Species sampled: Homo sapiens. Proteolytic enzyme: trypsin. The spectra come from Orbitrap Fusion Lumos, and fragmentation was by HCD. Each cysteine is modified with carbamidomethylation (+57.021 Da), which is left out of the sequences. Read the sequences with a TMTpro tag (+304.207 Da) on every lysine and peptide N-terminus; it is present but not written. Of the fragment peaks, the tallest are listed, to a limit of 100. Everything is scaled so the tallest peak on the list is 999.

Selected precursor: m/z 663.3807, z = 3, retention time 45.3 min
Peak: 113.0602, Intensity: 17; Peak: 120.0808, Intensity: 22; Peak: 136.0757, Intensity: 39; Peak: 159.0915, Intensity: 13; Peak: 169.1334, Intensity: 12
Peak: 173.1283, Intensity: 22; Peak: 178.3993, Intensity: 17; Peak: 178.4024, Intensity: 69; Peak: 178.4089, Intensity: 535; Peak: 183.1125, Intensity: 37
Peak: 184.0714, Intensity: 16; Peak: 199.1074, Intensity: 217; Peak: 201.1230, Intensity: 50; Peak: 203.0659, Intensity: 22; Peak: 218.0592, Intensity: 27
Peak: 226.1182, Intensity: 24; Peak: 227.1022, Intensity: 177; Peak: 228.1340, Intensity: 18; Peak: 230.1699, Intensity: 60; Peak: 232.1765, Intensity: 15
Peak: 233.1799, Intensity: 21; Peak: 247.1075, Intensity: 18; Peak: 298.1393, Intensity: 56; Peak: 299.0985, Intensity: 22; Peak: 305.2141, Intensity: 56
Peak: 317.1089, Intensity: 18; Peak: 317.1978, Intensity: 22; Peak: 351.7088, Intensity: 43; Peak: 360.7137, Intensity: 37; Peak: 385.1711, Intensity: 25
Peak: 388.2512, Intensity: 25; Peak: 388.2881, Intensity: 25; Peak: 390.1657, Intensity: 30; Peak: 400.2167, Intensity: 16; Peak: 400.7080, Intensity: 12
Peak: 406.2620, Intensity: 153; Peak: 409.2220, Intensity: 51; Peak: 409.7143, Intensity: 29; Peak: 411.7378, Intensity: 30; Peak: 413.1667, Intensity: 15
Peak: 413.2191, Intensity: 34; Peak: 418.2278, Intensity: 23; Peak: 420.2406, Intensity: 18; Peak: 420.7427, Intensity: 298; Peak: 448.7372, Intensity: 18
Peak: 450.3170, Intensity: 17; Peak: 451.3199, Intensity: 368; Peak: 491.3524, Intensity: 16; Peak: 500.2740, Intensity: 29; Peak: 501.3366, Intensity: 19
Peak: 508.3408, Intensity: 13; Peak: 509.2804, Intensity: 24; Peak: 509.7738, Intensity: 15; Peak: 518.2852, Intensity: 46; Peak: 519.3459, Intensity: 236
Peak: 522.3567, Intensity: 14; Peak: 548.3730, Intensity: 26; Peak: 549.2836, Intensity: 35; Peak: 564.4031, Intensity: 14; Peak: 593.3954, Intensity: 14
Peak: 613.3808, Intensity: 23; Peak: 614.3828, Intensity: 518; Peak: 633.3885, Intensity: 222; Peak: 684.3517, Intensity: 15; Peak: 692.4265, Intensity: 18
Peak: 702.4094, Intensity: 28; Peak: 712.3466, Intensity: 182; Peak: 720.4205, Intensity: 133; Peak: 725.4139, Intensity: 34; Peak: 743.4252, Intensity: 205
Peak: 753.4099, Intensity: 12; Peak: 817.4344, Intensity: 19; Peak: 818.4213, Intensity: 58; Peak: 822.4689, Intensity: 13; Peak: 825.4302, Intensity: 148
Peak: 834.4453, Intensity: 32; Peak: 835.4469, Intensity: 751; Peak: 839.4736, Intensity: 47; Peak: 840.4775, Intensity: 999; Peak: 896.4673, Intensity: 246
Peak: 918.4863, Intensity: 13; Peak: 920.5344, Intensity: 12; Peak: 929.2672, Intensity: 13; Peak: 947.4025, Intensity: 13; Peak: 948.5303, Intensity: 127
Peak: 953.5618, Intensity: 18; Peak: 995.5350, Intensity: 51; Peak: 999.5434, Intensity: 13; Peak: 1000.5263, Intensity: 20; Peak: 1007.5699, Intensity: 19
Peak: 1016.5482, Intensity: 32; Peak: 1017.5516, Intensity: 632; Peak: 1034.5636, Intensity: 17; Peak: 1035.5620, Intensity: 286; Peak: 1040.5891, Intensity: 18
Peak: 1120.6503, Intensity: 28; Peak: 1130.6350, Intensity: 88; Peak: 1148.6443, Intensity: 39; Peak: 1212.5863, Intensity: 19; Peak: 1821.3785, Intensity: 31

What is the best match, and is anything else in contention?
TINSDISIPEYK
Certainty: very high, 99%

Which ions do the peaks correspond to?
136.0757 immonium Y | 173.1283 internal IS-CO | 183.1125 internal IS-H2O | 199.1074 internal PE-CO | 201.1230 internal IS | 203.0659 internal SD | 227.1022 internal PE | 228.1340 internal IN | 299.0985 internal NSD-H2O | 305.2141 intact tag | 317.1089 internal NSD | 390.1657 internal PEY | 406.2620 b1 | 411.7378 y4-H2O++ | 420.7427 y4++ | 451.3199 y1 | 491.3524 a2 | 501.3366 b2-H2O | 519.3459 b2 | 614.3828 y2 | 633.3885 b3 | 692.4265 a4 | 702.4094 b4-H2O | 720.4205 b4 | 725.4139 y3-H2O | 743.4252 y3 | 817.4344 b5-H2O | 818.4213 b5-NH3 | 822.4689 y4-H2O | 835.4469 b5 | 840.4775 y4 | 920.5344 a6 | 948.5303 b6 | 953.5618 y5 | 1007.5699 a7 | 1017.5516 b7-H2O | 1035.5620 b7 | 1040.5891 y6 | 1120.6503 a8 | 1130.6350 b8-H2O | 1148.6443 b8

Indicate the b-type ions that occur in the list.
b1, b2, b3, b4, b5, b6, b7 and b8.

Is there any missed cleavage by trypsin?
None present.